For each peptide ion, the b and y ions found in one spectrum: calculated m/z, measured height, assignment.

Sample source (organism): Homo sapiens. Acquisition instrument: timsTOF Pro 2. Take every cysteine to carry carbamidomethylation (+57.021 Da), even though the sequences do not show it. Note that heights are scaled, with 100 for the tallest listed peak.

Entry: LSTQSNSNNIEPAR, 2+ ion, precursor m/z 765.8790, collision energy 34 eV
246.156|94% = y2
302.171|62% = b3
343.209|63% = y3
430.230|71% = b4
472.251|100% = y4
631.305|92% = b6
699.378|75% = y6
813.421|74% = y7
900.453|85% = y8
946.422|98% = b9
1014.496|71% = y9
1059.506|69% = b10
1101.528|37% = y10
1188.549|43% = b11
1330.635|15% = y12

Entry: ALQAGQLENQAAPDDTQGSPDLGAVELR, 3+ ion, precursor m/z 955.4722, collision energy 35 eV
417.246|38% = y3
485.272|69% = y9^2+
569.304|46% = b6
621.328|64% = y12^2+
644.373|45% = y6
671.852|56% = y13^2+
682.388|58% = b7
811.431|29% = b8
835.405|100% = y16^2+
870.924|63% = y17^2+
872.484|45% = y8
906.442|49% = y18^2+
925.474|9% = b9
969.536|34% = y9
1053.532|35% = b10
1056.568|23% = y10
1092.014|57% = y21^2+
1113.590|39% = y11
1124.569|18% = b11
1148.556|71% = y22^2+
1195.607|71% = b12
1212.585|18% = y23^2+
1241.096|42% = y24^2+
1241.648|54% = y12

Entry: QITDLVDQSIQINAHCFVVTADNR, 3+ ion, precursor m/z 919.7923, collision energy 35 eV
458.225|78% = b4
675.342|95% = y6
918.949|100% = b16^2+
921.479|13% = y8
992.483|34% = b17^2+
1177.594|100% = b21^2+
1258.614|64% = y22^2+

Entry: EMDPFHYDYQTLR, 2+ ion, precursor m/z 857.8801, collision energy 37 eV
261.090|54% = b2
376.117|24% = b3
517.309|100% = y4
680.373|73% = y5
757.297|54% = b6
795.400|12% = y6
958.463|42% = y7
1035.388|28% = b8
1095.522|68% = y8
1339.643|11% = y10
1427.557|21% = b11